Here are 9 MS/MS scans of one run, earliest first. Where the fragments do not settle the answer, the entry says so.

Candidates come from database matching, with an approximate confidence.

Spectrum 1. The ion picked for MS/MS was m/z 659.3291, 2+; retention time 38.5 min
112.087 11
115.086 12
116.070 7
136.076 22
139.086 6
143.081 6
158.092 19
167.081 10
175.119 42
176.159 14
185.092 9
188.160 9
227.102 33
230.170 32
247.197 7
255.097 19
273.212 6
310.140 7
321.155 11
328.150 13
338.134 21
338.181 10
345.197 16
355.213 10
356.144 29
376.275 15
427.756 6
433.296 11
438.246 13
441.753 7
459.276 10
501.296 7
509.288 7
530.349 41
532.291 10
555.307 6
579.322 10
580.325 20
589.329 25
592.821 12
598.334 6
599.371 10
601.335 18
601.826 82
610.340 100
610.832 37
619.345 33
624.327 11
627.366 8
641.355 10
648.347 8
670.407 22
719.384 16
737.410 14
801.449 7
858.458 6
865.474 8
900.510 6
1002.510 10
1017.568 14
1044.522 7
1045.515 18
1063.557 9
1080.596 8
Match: (tmt)-DRAS(ph)LQYR (prob. 0.99)
Precursor mass error: -0.3 ppm
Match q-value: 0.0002
Peak assignments: 112.09 immonium R-NH3, 136.08 immonium Y, 158.09 y1-NH3, 175.12 y1, 230.17 cleaved tag, 321.16 y2-NH3, 338.18 y2, 345.20 b1, 438.25 y7-H3PO4(2+), 441.75 b6-H3PO4(2+), 501.30 b2, 555.31 b3-NH3, 579.32 y4, 610.34 precursor-H3PO4(2+), 641.36 b4-H3PO4, 648.35 y5-H3PO4, 719.38 y6-H3PO4

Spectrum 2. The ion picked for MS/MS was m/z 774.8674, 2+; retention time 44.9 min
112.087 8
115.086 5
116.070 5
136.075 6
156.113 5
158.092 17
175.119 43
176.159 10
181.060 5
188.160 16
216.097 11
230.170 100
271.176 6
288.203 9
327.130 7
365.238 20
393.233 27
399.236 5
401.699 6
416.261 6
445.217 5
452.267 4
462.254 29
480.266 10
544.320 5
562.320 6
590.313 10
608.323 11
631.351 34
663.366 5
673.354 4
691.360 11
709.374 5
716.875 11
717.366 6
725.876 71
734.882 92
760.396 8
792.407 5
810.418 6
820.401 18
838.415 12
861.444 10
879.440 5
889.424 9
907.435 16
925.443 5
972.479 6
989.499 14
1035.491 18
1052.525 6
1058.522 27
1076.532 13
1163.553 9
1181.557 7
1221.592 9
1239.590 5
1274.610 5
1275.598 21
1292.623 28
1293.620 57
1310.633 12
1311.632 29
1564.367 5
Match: (tmt)-YS(ph)QTESQQIR (prob. 0.90); or (tmt)-YSQT(ph)ESQQIR (prob. 0.05)
The fragments leave the site open.
Precursor mass error: +1.2 ppm
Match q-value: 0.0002
Peak assignments, assuming the first: 112.09 immonium R-NH3, 136.08 immonium Y, 158.09 y1-NH3, 175.12 y1, 216.10 internal SQ, 230.17 cleaved tag, 271.18 y2-NH3, 288.20 y2, 365.24 a1, 393.23 b1, 399.24 y3-NH3, 416.26 y3, 462.25 b2-H3PO4, 544.32 y4, 590.31 b3-H3PO4, 631.35 y5, 691.36 b4-H3PO4, 725.88 precursor-H3PO4(2+), 760.40 y6, 820.40 b5-H3PO4, 861.44 y7, 907.44 b6-H3PO4, 972.48 y8-NH3, 989.50 y8, 1035.49 b7-H3PO4, 1058.52 y9-H3PO4, 1163.55 b8-H3PO4

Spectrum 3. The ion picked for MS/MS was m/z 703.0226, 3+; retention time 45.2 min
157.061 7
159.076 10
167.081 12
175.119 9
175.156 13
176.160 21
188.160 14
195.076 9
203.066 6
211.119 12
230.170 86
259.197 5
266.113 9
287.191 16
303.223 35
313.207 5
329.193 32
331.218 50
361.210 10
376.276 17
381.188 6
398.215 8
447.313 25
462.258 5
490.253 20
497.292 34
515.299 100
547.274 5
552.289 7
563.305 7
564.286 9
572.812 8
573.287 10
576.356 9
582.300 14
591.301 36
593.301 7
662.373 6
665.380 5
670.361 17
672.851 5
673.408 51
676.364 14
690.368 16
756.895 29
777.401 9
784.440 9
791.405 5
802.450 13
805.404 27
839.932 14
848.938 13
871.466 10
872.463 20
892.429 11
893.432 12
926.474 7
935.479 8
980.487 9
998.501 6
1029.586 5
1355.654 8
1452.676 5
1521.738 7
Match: (tmt)-TPS(ph)PAAEDAREPEAK(tmt) (prob. 0.99)
Precursor mass error: +2.8 ppm
Peak assignments: 230.17 cleaved tag, 303.22 a1, 331.22 b1, 376.28 y1, 447.31 y2, 497.29 b3-H3PO4, 515.30 y7(2+), 572.81 y8(2+), 576.36 y3, 665.38 b5-H3PO4, 670.36 precursor-H3PO4(3+), 672.85 y10(2+), 673.41 y4, 756.90 y12(2+), 784.44 y5-H2O, 791.41 y13-H3PO4(2+), 802.45 y5, 839.93 y14-H3PO4(2+), 980.49 b8-H3PO4, 1029.59 y7

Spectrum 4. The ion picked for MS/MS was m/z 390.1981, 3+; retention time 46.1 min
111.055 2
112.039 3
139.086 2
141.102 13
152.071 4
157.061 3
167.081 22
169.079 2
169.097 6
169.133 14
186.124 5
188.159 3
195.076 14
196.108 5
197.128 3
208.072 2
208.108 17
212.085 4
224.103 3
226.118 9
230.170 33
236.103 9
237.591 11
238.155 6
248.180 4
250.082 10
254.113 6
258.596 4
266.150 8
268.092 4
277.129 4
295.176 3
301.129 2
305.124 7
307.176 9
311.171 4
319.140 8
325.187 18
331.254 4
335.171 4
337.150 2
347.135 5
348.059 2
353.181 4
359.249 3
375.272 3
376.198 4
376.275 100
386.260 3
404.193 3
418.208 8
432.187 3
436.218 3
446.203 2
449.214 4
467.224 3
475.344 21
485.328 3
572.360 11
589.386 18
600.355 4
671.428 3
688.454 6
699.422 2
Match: (ac)-SSS(ph)PVNVK(tmt) (prob. 0.60); or (ac)-SS(ph)SPVNVK(tmt) (prob. 0.25); or (ac)-S(ph)SSPVNVK(tmt) (prob. 0.15)
The fragments leave the site open.
Peak assignments, assuming the first: 230.17 cleaved tag, 311.17 internal PVN, 359.25 y1-NH3, 376.28 y1, 475.34 y2, 572.36 y3-NH3, 589.39 y3, 671.43 y4-NH3, 688.45 y4

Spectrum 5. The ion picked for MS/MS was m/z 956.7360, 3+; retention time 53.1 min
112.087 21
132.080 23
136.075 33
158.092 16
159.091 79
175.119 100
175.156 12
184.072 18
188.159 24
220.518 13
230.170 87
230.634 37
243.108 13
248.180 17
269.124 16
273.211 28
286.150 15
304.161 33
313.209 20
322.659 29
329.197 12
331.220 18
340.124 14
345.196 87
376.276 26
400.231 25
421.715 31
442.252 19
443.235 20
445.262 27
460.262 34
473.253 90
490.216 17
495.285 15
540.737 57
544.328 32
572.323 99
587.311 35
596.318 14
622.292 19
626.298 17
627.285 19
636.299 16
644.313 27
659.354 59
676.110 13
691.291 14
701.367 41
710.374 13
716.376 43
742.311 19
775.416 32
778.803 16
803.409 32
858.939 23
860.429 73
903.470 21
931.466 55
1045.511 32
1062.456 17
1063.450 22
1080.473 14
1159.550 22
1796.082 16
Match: (tmt)-DQVSGSGANNTEWDTGYDS(ph)DERR (prob. 0.99)
Precursor mass error: +1.0 ppm
Peak assignments: 112.09 immonium R-NH3, 136.08 immonium Y, 158.09 y1-NH3, 159.09 immonium W, 175.12 y1, 230.17 cleaved tag, 230.63 y3(2+), 243.11 internal GAN, 286.15 internal ER, 313.21 y2-H2O, 322.66 y5-H3PO4(2+), 331.22 y2, 345.20 b1, 442.25 y3-H2O, 443.24 y3-NH3, 445.26 a2, 460.26 y3, 473.25 b2, 490.22 y8-H3PO4(2+), 540.74 y9-H3PO4(2+), 544.33 a3, 572.32 b3, 644.31 y5-H3PO4, 659.35 b4, 691.29 y11-H3PO4(2+), 716.38 b5, 775.42 a6, 803.41 b6, 860.43 b7, 903.47 a8, 931.47 b8, 1045.51 b9, 1080.47 y9-H3PO4, 1159.55 b10

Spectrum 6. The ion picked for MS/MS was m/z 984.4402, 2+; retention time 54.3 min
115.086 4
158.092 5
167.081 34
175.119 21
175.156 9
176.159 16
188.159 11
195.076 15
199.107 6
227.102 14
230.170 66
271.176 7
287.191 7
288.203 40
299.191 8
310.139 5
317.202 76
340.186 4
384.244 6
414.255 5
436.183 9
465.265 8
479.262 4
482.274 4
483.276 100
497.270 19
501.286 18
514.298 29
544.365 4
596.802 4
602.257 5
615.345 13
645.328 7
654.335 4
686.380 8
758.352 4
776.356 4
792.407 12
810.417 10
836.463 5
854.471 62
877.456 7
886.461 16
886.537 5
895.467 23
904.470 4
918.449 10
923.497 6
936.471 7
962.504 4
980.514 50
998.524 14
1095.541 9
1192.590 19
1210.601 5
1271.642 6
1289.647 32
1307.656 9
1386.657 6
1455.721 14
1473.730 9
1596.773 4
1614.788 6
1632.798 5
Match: (tmt)-SPS(ph)PPDGS(ph)PAATPEIR (prob. 0.98)
Precursor mass error: +0.9 ppm
Peak assignments: 158.09 y1-NH3, 175.12 y1, 199.11 internal TP, 227.10 internal PE, 230.17 cleaved tag, 271.18 y2-NH3, 288.20 y2, 310.14 internal PPD, 317.20 b1, 340.19 internal PEI, 414.26 b2, 483.28 b3-H3PO4, 497.27 y4-NH3, 514.30 y4, 596.80 y12-H3PO4(2+), 615.35 y5, 645.33 y13-H3PO4(2+), 686.38 y6, 792.41 b6-H3PO4, 836.46 y8-H2O, 854.47 y8, 923.50 y9-H3PO4, 980.51 y10-H3PO4, 1095.54 y11-H3PO4, 1192.59 y12-H3PO4, 1289.65 y13-H3PO4

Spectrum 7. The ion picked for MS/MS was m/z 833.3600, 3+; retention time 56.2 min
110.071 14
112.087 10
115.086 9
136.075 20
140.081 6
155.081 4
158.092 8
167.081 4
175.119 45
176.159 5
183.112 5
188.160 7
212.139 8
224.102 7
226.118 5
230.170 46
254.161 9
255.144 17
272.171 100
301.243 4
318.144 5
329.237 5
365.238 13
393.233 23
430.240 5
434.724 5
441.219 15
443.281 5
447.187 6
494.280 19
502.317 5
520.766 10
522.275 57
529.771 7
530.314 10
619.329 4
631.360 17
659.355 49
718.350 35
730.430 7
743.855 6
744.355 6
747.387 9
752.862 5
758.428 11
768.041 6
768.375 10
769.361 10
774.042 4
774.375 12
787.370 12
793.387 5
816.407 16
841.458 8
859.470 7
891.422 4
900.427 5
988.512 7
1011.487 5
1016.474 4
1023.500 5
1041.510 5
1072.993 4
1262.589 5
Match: (tmt)-YEPQS(ph)PGYEPRS(ph)PGYEPR (prob. 0.98)
Precursor mass error: +1.1 ppm
Peak assignments: 112.09 immonium R-NH3, 136.08 immonium Y, 155.08 internal PG, 158.09 y1-NH3, 175.12 y1, 226.12 internal PQ, 230.17 cleaved tag, 254.16 y2-H2O, 255.14 y2-NH3, 272.17 y2, 318.14 internal PGY, 365.24 a1, 393.23 b1, 447.19 internal PGYE, 494.28 a2, 520.77 y9-H3PO4(2+), 522.28 b2, 619.33 b3, 718.35 y6, 743.86 y13-H3PO4(2+), 744.36 y13-H3PO4(2+)+i, 747.39 b4, 787.37 y7-H3PO4, 816.41 b5-H3PO4, 1262.59 b9-H3PO4

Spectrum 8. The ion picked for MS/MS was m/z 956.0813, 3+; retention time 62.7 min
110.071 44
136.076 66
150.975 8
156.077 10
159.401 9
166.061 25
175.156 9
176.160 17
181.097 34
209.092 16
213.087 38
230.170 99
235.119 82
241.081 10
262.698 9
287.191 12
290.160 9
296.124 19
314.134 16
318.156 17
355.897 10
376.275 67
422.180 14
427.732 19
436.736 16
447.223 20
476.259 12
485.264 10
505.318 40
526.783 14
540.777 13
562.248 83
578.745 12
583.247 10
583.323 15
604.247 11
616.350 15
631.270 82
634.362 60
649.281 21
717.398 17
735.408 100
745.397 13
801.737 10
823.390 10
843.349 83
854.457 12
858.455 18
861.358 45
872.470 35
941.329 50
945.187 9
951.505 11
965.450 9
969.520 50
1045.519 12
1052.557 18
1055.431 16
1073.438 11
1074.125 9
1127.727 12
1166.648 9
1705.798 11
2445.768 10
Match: (tmt)-GC(cam)DS(ph)PDPDTSYVLT(ph)PHTEEK(tmt) (prob. 0.70); or (tmt)-GC(cam)DSPDPDT(ph)SYVLT(ph)PHTEEK(tmt) (prob. 0.20); or (tmt)-GC(cam)DSPDPDTS(ph)YVLT(ph)PHTEEK(tmt) (prob. 0.10)
The fragments leave the site open.
Peak assignments, assuming the first: 110.07 immonium H, 136.08 immonium Y, 213.09 internal PD, 230.17 cleaved tag, 235.12 internal PH, 287.19 b1, 296.12 internal PDT-H2O, 314.13 internal PDT, 376.28 y1, 427.73 y5-H2O(2+), 436.74 y5(2+), 447.22 b2, 476.26 y6-H2O(2+), 485.26 y6(2+), 505.32 y2, 526.78 y7-H3PO4(2+), 562.25 b3, 583.32 y8-H3PO4(2+), 616.35 y3-H2O, 631.27 b4-H3PO4, 634.36 y3, 717.40 y4-H2O, 735.41 y4, 843.35 b6-H3PO4, 854.46 y5-H2O, 872.47 y5, 941.33 b6, 951.51 y6-H2O, 969.52 y6, 1052.56 y7-H3PO4, 1055.43 b8-H3PO4

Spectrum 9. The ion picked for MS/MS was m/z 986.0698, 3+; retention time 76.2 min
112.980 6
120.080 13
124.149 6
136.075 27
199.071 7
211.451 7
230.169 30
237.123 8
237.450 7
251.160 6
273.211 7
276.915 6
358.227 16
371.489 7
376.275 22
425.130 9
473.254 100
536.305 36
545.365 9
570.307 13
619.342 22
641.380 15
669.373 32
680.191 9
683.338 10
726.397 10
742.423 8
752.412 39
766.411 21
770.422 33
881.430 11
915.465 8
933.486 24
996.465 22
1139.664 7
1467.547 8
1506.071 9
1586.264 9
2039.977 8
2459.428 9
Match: (tmt)-QDPVTYIS(ph)ET(ph)DEEDDFM(ox)C(cam)K(tmt) (prob. 0.98)
Precursor mass error: -0.3 ppm
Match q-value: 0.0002
Peak assignments: 120.08 immonium F, 136.08 immonium Y, 230.17 cleaved tag, 358.23 b1, 376.28 y1, 473.25 b2, 536.31 y2, 570.31 b3, 619.34 y3-CH4SO, 641.38 a4, 669.37 b4, 683.34 y3, 742.42 a5, 752.41 b5-H2O, 766.41 y4-CH4SO, 770.42 b5, 881.43 y5-CH4SO, 933.49 b6, 996.47 y6-CH4SO

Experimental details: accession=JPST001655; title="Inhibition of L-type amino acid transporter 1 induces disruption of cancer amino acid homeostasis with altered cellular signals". Sample source (organism): Homo sapiens. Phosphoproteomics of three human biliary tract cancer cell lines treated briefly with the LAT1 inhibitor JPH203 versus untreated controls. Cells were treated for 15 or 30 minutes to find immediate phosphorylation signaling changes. Recorded for this sample: material: biliary tract cancer cells; strain: KKU-100; time: 30 min; extract: Fe(III)-IMAC phosphopeptide enrichment. The digestion used trypsin. Note that the instrument was Q Exactive.